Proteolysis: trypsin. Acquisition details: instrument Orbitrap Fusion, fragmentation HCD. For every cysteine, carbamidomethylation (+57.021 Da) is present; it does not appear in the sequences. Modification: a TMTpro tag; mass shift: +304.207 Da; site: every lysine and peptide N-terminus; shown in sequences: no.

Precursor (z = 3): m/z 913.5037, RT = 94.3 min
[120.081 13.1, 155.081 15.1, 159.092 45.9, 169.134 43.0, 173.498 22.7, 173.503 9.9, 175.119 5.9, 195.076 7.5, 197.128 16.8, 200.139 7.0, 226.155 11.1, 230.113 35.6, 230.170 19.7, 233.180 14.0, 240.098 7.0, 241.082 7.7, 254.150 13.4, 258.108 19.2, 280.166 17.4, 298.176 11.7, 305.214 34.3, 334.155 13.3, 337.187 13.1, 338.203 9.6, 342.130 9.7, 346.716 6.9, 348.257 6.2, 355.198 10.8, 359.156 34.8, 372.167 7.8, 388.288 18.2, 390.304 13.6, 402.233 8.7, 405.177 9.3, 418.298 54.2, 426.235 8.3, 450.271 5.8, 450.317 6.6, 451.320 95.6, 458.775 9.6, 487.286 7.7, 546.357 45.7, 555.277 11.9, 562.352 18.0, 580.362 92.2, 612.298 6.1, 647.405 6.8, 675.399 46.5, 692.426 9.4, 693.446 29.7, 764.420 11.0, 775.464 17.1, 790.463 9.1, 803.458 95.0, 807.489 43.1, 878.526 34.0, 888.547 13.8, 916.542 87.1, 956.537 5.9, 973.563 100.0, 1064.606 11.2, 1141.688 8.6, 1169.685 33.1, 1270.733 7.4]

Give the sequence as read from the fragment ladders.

The precursor ion at m/z 913.5037 carries charge 3+, so its neutral mass is 2737.489 Da.

y series (read from the C-terminus; start 19.018, water plus a proton):
y1 451.320: +432.302 = K(+304.21)
y2 580.362: +129.042 = E
y3 693.446: +113.084 = L/I
y4 807.489: +114.043 = N
y5 878.526: +71.037 = A
y6 1064.606: +186.080 = W
Subtract the last y ion from the whole peptide (MH+): 1673.89 = a gap, left open

b ladder as read from the N-terminus, with a proton (1.007) as the base:
b1 418.298: +417.291 = L/I with the terminal +304.21
b2 546.357: +128.059 = Q
b3 675.399: +129.042 = E
b4 803.458: +128.059 = Q
b5 916.542: +113.084 = L/I
b6 973.563: +57.021 = G
b8 1169.685: +196.122 = a mass that would fit P + V
b9 1270.733: +101.048 = T

Joining the ladders at b 1270.733 and y 1064.606: 404.16 = a gap, left open

The steps fix LQEQLG<gap 196.122>T<gap 404.16>WANLEK, where a mass stands for residues that they leave open. Mass does not tell L from I, so L stands for either.

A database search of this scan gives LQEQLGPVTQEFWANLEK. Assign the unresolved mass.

Gap 196.122 -> PV (196.121)
Gap 404.16 -> QEF (404.170)
Peptide mass: 2737.494 Da (calculated).

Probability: 0.99
Peak labels: {"b6": 973.563, "y1": 451.320, "b4": 803.458, "y2": 580.362, "b5": 916.542, "b1": 418.298, "b3": 675.399, "imm. W": 159.092, "b2": 546.357, "y4": 807.489, "PV-CO internal": 169.134, "TQ internal": 230.113, "TQE internal": 359.156, "cleaved tag": 305.214, "y5": 878.526, "b8": 1169.685, "y3": 693.446, "QE internal": 258.108, "y2-H2O": 562.352, "PVT-H2O internal": 280.166, "a4": 775.464, "PV internal": 197.128, "GP internal": 155.081, "a5": 888.547, "a1": 390.304, "GPV internal": 254.150, "FW internal": 334.155, "imm. F": 120.081, "PVTQE internal": 555.277, "PVT internal": 298.176, "y6": 1064.606, "GPVT internal": 355.198, "QEF internal": 405.177, "y4-NH3": 790.463, "a8": 1141.688, "PVTQ internal": 426.235, "WAN internal": 372.167, "b9": 1270.733, "QE-H2O internal": 240.098, "a3": 647.405, "b6-NH3": 956.537}